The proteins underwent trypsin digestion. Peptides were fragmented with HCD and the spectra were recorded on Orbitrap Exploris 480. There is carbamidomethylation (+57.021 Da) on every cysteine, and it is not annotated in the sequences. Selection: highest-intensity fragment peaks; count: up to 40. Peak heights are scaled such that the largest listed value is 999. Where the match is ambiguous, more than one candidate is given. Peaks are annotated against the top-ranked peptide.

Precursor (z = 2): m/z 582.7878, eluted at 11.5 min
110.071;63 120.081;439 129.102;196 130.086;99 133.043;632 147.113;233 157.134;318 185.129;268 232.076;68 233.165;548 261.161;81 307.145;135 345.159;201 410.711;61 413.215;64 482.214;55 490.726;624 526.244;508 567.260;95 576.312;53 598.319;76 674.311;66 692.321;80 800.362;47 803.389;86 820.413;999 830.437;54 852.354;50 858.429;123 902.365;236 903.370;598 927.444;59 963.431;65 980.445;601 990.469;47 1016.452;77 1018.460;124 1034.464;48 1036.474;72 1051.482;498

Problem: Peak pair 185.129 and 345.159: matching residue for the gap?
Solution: gap=160.030; residue=cysteine (C) with carbamidomethylation; residue mass=160.031

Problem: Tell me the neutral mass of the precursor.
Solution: 1163.561 Da = 2 × (m/z − 1.00728).

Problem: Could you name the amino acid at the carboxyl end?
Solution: The residue is lysine (K).

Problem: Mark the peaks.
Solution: y1 at 147.113, y2 at 307.145, y4 at 567.260, y6 at 820.413, y6++ at 410.711, y7 at 980.445, y7++ at 490.726, y8 at 1051.482, y8++ at 526.244, b2 at 185.129, b3 at 345.159, b5 at 598.319, b7 at 858.429, b8 at 1018.460, y1-H2O at 129.102, y1-NH3 at 130.086, y6-NH3 at 803.389, y7-NH3++ at 482.214, y8-NH3 at 1034.464, a2 at 157.134, a7 at 830.437, a8 at 990.469, int AC at 232.076, int PRPYC at 674.311, C(cam) immonium at 133.043

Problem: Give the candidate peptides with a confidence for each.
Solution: IACPRPYCK [very high]

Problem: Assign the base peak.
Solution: The peak at m/z 820.413 is the ion y6, which here means the last 6 residues (PRPYCK), charge 1+.

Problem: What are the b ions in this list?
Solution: b2, b3, b5, b7 and b8.

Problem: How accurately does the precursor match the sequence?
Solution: The calculated m/z is 582.7863, so the error is +2.6 ppm.

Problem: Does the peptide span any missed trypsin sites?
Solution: No missed cleavages.